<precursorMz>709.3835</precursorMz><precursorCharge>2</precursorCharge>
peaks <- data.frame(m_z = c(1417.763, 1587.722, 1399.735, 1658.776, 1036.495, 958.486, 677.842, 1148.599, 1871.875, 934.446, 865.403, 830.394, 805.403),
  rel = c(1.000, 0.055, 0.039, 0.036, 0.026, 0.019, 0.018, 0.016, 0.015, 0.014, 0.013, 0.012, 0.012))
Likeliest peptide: LRITESEEVVSR
Confidence: 0.90
PTMs: none | Molecular formula: C59H104N18O22 | Calculated monoisotopic mass: 1416.7573 Da | Precursor error: -3.4 ppm | Matched intensity: 83% | Bond coverage: 4 of 11 | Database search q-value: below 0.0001 | From protein: Prelamin-A/C (LMNA, P02545) | Organism: Homo sapiens | Stretches of unproven order: L1-R2, I3-T4, S6-E8, V9-R12
Fragment assignments: 805.403 y7, 934.446 y8, 1148.599 y10, 958.486 b8, 1417.763 prec

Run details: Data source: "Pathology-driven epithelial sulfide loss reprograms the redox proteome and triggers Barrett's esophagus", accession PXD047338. This one is from Homo sapiens. Recorded for this sample: material: esophageal biopsy. Digest: trypsin. The mass spectrometer was timsTOF Pro 2.